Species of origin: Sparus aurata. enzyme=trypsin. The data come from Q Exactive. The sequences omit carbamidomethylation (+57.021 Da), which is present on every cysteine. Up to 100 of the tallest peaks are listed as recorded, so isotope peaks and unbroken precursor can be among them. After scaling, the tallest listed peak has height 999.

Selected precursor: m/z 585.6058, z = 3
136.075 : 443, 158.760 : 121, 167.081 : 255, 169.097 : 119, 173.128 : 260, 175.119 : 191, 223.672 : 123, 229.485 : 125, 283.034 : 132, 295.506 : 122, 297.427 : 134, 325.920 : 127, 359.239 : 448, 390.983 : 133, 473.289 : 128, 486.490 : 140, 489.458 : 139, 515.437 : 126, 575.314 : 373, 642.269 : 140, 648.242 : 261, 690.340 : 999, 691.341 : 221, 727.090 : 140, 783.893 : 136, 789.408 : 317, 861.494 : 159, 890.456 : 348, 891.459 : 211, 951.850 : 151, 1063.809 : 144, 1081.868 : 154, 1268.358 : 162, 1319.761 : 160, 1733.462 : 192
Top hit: QMYDQAQTVDTDALR
Estimated confidence: probable
Molecular formula: C72H115N21O28S
Calculated mass: 1753.7941 Da
Matched intensity: 51%
Stretches of unproven order: Q1-Q7, T11-D12, A13-L14
Marked peaks:
- immonium Y, 136.075
- y1, 175.119
- y3, 359.239
- y5, 575.314
- b5-H2O, 648.242
- y6, 690.340
- y6+i, 691.341
- y7, 789.408
- y8, 890.456
- y8+i, 891.459